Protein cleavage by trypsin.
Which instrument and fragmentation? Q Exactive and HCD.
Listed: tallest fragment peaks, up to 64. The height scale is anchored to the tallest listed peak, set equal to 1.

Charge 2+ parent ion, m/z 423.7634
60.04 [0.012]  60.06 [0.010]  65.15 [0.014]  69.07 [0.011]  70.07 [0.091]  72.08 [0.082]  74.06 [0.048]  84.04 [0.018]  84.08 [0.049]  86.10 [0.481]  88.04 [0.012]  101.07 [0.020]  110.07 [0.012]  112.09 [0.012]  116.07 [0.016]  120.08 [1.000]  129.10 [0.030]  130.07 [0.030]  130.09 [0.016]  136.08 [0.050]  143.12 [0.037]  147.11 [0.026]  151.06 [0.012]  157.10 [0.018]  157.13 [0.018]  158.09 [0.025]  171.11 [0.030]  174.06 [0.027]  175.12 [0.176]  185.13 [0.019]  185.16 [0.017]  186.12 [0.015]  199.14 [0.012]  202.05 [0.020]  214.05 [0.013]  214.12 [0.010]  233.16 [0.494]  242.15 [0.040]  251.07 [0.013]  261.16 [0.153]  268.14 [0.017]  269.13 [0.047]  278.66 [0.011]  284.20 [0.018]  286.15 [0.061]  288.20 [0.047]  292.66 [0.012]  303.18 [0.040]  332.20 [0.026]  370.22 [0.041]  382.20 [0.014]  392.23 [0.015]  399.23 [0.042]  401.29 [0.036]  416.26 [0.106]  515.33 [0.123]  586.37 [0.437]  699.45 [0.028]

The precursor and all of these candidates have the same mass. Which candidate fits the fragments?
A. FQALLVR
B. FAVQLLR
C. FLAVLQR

C fits best. The b and y ions that match come to 2 for A, 4 for B and 8 for C.

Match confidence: 0.99
Explained peaks: 175.12 y1, 303.18 y2, 416.26 y3, 515.33 y4, 586.37 y5, 699.45 y6, 261.16 b2, 332.20 b3, 158.09 y1-NH3, 286.15 y2-NH3, 399.23 y3-NH3, 233.16 a2, 143.12 int. AV-CO, 157.13 int. LA-CO, 171.11 int. AV, 185.13 int. LA, 242.15 int. LQ, 284.20 int. LAV, 72.08 Imm-V, 84.04 Imm-Q-NH3, 86.10 Imm-L/I, 101.07 Imm-Q, 112.09 Imm-R-NH3, 120.08 Imm-F